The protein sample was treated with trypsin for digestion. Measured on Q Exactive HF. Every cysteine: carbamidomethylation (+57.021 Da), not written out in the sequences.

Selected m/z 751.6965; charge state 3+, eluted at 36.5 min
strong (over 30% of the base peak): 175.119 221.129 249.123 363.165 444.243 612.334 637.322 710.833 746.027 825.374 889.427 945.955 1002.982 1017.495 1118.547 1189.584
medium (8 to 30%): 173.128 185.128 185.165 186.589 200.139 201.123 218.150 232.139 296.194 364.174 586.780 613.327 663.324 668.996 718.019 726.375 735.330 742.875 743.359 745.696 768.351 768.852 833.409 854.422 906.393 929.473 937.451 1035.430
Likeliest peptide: TFNIKNDFTPEEEEEVRR
Est. probability: 90%
Mods: none; Formula: C97H149N27O35; Monoisotopic mass: 2252.0709 Da; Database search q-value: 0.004; Measured neutral mass: 2252.068 Da; Residues whose order the peaks leave open: T1-F2, F8-T9, P10-R17
What each peak is:
825.374 → y13++
889.427 → y14++
221.129 → a2
1002.982 → y16++
175.119 → y1
710.833 → y11++
945.955 → y15++
249.123 → b2
746.027 → precursor-NH3+++
363.165 → b3
768.852 → y12++ 13C
768.351 → y12++
586.780 → y9++
833.409 → b7
937.451 → y15-NH3++
745.696 → precursor-H2O+++